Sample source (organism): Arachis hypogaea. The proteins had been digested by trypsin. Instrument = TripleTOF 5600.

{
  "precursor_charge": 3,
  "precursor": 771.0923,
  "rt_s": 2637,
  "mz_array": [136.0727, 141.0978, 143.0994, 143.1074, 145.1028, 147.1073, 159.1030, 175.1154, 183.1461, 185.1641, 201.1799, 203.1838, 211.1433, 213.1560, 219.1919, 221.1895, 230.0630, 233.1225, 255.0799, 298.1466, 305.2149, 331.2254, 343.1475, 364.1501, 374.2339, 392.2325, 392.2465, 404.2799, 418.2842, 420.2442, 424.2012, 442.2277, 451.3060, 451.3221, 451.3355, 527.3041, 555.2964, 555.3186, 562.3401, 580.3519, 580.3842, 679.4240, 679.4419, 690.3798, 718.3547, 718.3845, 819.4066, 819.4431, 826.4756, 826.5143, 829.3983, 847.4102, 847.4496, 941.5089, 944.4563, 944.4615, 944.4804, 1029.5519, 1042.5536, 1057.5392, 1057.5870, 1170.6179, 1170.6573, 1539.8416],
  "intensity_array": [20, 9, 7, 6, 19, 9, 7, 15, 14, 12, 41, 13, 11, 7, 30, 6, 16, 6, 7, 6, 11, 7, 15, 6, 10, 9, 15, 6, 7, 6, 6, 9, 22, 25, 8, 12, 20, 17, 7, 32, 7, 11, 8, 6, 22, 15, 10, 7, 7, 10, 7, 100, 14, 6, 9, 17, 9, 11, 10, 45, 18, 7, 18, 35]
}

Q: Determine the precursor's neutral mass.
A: 2310.255 Da = 3 × (m/z − 1.00728).

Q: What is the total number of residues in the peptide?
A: It contains 14 residues.

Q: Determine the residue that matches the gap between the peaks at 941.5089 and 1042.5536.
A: Gap of 101.0447 observed, consistent with residue mass 101.0477 for threonine (T).

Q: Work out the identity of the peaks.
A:
- 451.3221: y1 +K(itraq8)
- 580.3519: y2 +E
- 679.4240: y3 +V
- 941.5089: y5 +DF
- 1042.5536: y6 +T
- 392.2465: b1 +(itraq8)-S
- 555.3186: b2 +Y
- 718.3845: b3 +Y
- 847.4102: b4 +E
- 944.4615: b5 +P
- 1057.5392: b6 +I
- 1170.6179: b7 +L
- 562.3401: y2-H2O
- 829.3983: b4-H2O
- 527.3041: a2
- 690.3798: a3
- 1029.5519: a6
- 364.1501: internal TDF
- 136.0727: imm(Y)

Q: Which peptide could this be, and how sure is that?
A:
* (itraq8)-SYYEPILVTDFVEK(itraq8), confident, 99%

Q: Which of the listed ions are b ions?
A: b1, b2, b3, b4, b5, b6 and b7.

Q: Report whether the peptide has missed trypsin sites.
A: No missed cleavages.

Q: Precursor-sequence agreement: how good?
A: The mass error is -2.5 ppm, as the calculated m/z is 771.0942.